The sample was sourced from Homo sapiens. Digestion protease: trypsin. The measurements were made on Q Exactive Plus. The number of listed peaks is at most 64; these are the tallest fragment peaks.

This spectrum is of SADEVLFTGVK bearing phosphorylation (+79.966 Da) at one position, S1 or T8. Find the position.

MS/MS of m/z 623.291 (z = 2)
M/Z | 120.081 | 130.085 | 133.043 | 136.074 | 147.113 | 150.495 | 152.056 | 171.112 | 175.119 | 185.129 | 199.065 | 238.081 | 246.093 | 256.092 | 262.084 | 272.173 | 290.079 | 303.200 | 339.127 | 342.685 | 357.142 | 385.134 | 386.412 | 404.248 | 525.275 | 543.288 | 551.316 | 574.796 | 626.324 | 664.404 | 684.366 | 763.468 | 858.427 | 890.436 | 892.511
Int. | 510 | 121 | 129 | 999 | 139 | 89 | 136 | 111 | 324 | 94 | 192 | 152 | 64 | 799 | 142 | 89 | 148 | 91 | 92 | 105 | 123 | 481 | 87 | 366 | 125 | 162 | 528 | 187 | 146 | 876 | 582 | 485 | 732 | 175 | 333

On the basis of y5 at 551.316, y6 at 664.404 and y7 at 763.468, the site that fits is S1, not T8. The peptide is S(ph)ADEVLFTGVK; the site is S1.

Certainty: near certain
Marked peaks:
120.081: immonium F
130.085: y1-NH3
147.113: y1
256.092: b3-H3PO4
303.200: y3
385.134: b4-H3PO4
404.248: y4
551.316: y5
664.404: y6
763.468: y7
892.511: y8